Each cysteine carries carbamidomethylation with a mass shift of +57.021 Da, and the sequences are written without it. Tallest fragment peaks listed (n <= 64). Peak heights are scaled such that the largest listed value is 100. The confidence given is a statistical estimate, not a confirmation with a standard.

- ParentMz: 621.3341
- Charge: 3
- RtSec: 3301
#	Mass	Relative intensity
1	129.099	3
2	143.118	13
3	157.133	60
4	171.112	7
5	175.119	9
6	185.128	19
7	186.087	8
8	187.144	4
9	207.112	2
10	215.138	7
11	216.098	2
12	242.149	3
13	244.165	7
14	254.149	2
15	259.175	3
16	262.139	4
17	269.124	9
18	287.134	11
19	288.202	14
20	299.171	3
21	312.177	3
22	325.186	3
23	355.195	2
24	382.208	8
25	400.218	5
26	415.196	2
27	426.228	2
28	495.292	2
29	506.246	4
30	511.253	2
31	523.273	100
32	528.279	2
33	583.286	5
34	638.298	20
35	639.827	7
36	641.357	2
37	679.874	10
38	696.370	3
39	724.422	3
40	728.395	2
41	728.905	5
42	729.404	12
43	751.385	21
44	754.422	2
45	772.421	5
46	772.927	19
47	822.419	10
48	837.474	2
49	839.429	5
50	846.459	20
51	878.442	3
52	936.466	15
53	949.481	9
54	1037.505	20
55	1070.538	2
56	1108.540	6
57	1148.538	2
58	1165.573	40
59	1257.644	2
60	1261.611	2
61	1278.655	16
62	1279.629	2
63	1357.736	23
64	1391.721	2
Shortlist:
- AIGQTLLGATNALDPNHR, 99%
Elemental formula: C79H132N26O26 | Precursor error: -0.1 ppm | Matched intensity: 72% | Bonds covered: 15 of 17 | Protein: Autophagy-related protein 2 (SMACR_05551, A0A8S8ZW19) | Protein's organism: Sordaria macrospora | Order not fixed by the main ion series: A1-I2, Q4-T5
Fragment annotation: 175.119 y1; 312.177 y2; 426.228 y3; 523.273 y4; 262.139 y4(2+); 638.298 y5; 751.385 y6; 822.419 y7; 936.466 y8; 1037.505 y9; 1108.540 y10; 1165.573 y11; 583.286 y11(2+); 1278.655 y12; 639.827 y12(2+); 1391.721 y13; 696.370 y13(2+); 839.429 y16(2+); 185.128 b2; 242.149 b3; 506.246 y4-NH3; 1148.538 y11-NH3; 1261.611 y12-NH3; 157.133 a2; 143.118 int(IG-CO); 171.112 int(IG); 186.087 int(GQ); 187.144 int(TL-CO); 215.138 int(TL); 216.098 int(TN); 269.124 int(GQT-H2O); 287.134 int(GQT); 299.171 int(IGQ); 400.218 int(IGQT)

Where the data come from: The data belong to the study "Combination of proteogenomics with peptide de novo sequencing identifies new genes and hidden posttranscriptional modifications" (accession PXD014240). Organism: Sordaria macrospora. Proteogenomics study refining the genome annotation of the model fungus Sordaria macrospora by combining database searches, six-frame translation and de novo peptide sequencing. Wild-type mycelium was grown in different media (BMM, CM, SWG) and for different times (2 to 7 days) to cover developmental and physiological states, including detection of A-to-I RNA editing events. Sample conditions: strain: R19027 (wild type); genotype: wild type; genome: PRJNA391581; material: mycelium; time: 7 days; medium: BMM liquid medium; method: trypsin digestion, pH 8. The digesting enzyme was trypsin.